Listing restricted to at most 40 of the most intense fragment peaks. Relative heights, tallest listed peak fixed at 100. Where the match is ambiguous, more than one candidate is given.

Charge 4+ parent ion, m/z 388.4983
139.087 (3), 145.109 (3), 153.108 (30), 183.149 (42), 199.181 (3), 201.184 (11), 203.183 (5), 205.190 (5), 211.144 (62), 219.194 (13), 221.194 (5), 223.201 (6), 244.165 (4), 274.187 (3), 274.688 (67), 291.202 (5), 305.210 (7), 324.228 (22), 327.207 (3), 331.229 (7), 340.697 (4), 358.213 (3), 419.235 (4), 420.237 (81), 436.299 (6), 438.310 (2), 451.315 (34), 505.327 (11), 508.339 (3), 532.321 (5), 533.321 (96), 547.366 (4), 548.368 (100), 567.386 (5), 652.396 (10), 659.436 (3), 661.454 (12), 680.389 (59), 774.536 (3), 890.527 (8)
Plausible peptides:
- [+304.2054]-DLFPLLPK[+304.2054], 0.99
Formula: C61[13C]14H123N15[15N]2O17; Theoretical neutral mass: 1549.9693 Da; Precursor mass error: -3.4 ppm; Share of listed intensity explained: 83%; Backbone bonds with an ion: 7 of 7; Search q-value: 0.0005; Observed mass: 1549.964 Da; Residues whose order the peaks leave open: none
Peak annotations:
183.149,int PL-CO
211.144,int PL
274.688,y2++
305.210,intact tag
324.228,int PLL
331.229,y3++
358.213,int LFP
420.237,b1
436.299,y5++
451.315,y1
505.327,a2
533.321,b2
548.368,y2
652.396,a3
661.454,y3
680.389,b3
774.536,y4
890.527,b5

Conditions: The specimen is from Phaeodactylum tricornutum. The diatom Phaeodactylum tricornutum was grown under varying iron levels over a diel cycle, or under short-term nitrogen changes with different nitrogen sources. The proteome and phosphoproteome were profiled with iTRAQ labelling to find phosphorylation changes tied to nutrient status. The sample: material: cells. The digesting enzyme was trypsin. Instrument of acquisition: LTQ Orbitrap Velos.